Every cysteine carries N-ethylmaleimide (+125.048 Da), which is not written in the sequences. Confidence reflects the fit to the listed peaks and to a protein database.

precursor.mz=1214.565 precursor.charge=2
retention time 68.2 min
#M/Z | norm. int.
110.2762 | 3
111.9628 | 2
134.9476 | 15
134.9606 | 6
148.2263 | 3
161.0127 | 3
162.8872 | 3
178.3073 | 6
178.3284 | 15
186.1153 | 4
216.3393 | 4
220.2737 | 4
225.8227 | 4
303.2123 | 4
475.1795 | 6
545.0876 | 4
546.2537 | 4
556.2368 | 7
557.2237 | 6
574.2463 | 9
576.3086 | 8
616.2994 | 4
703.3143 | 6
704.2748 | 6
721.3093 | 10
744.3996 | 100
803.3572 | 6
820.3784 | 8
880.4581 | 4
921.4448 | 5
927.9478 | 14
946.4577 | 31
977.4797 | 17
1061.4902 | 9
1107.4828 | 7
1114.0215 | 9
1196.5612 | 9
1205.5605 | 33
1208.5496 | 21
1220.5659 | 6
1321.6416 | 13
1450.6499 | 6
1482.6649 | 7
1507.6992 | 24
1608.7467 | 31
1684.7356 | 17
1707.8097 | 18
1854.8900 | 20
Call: SNGTDVFVTGEIFDSDPAGSERK, near certain, 99%
Mods: none | Molecular formula: C103H158N28O40 | Share of listed intensity explained: 82% | Observed mass: 2427.115 Da
Annotated peaks:
ion	m/z
y2	303.21
y5	576.31
y7	744.40
y9	946.46
y10	1061.49
y11	1208.55
y12	1321.64
y14	1507.70
y15	1608.75
y16	1707.81
y17	1854.89
y17(2+)	927.95
y18(2+)	977.48
y21(2+)	1114.02
b5	475.18
b6	574.25
b7	721.31
b8	820.38
b9	921.44
b11	1107.48
b12	1220.57
b14	1482.66
b16	1684.74
b6-18	556.24
b6-17	557.22
b7-18	703.31
b7-17	704.27
b8-17	803.36
a6	546.25
parent-18(2+)	1205.56

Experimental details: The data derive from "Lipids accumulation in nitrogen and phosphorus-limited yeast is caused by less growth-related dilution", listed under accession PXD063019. The study's record names Yarrowia lipolytica and Rhodotorula toruloides. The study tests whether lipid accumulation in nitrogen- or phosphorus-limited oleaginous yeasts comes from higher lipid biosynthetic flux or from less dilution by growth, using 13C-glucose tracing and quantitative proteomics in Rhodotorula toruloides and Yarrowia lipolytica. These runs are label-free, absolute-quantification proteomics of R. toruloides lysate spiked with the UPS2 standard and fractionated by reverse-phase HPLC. Conditions of this sample: strain: IFO0880; material: cells; method: label-free data-dependent acquisition, Orbitrap Fusion Lumos. Protein digestion was performed with trypsin. Ions fragmented via HCD.